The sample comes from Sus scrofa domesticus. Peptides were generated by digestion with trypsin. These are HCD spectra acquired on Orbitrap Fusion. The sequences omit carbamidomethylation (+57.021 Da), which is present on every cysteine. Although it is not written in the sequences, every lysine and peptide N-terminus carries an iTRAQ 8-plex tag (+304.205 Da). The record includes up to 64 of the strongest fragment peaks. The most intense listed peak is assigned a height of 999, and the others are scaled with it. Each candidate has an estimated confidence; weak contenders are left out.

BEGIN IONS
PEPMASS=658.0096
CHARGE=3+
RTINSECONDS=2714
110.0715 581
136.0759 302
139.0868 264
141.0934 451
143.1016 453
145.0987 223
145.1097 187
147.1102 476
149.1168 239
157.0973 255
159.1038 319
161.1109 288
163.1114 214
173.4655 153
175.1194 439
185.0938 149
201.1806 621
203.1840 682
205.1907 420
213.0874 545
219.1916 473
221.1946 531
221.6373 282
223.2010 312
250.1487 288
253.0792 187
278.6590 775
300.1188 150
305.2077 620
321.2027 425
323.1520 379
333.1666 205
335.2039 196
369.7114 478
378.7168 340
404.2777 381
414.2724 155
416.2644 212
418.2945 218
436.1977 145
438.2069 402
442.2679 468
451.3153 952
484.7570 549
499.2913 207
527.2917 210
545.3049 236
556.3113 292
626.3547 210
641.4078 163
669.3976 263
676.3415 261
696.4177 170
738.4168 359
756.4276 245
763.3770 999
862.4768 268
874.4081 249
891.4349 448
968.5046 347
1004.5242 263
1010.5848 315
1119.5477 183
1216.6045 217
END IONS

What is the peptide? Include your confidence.
HGGLSPDLQSMEQIR
Probability: 0.99
Could also be: none

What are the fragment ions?
175.1194 is y1 +R, 416.2644 is y3 +QI, 545.3049 is y4 +E, 676.3415 is y5 +M, 763.3770 is y6 +S, 891.4349 is y7 +Q, 1004.5242 is y8 +L, 1119.5477 is y9 +D, 1216.6045 is y10 +P, 442.2679 is b1 +H, 221.6373 is b1^2, 499.2913 is b2 +G, 250.1487 is b2^2, 556.3113 is b3 +G, 278.6590 is b3^2, 669.3976 is b4 +L, 335.2039 is b4^2, 756.4276 is b5 +S, 378.7168 is b5^2, 968.5046 is b7 +PD, 484.7570 is b7^2, 527.2917 is y4-H2O, 874.4081 is y7-NH3, 738.4168 is b5-H2O, 369.7114 is b5-H2O^2, 414.2724 is a1, 213.0874 is PD internal, 300.1188 is SPD internal, 110.0715 is imm(H)

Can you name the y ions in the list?
y1, y3, y4, y5, y6, y7, y8, y9 and y10.

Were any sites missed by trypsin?
It has none.

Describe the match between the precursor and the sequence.
The calculated value is m/z 658.0123, and the resulting error is -4.1 ppm.